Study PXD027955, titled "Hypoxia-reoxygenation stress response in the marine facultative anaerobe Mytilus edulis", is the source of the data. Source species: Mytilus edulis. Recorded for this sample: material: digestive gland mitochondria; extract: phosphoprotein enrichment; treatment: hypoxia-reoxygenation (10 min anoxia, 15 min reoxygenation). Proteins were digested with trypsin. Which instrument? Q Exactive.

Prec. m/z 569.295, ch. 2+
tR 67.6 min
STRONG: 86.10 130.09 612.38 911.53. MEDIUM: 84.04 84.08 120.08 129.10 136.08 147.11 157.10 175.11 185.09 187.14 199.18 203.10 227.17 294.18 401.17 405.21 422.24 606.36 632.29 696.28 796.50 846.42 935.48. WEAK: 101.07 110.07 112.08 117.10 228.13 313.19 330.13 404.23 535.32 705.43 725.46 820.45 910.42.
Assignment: TTDDVAIQFK
Confidence: 99%
Molecular formula: C50H80N12O18
Monoisotopic mass: 1136.5714 Da
Intensity explained: 60%
Bond coverage: 8 of 9
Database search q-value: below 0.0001
Order taken from the database: none
Peak labels: 86.10 immonium L/I; 130.09 y1-NH3; 175.11 a2; 606.36 y5; 129.10 y1-H2O; 935.48 y8; 84.08 immonium K-NH3; 294.18 y2; 401.17 int DDVA; 203.10 b2; 147.11 y1; 405.21 y3-NH3; 120.08 immonium F; 84.04 immonium Q-NH3; 422.24 y3; 185.09 b2-H2O; 535.32 y4; 330.13 int DDV; 820.45 y7; 404.23 y3-H2O; 705.43 y6; 101.07 immonium Q; 313.19 int AIQ
Probable second peptide in the scan: VQDAIPQVIR [z=2] - 228.13 b2; 612.38 y5; 725.46 y6; 796.50 y7; 911.53 y8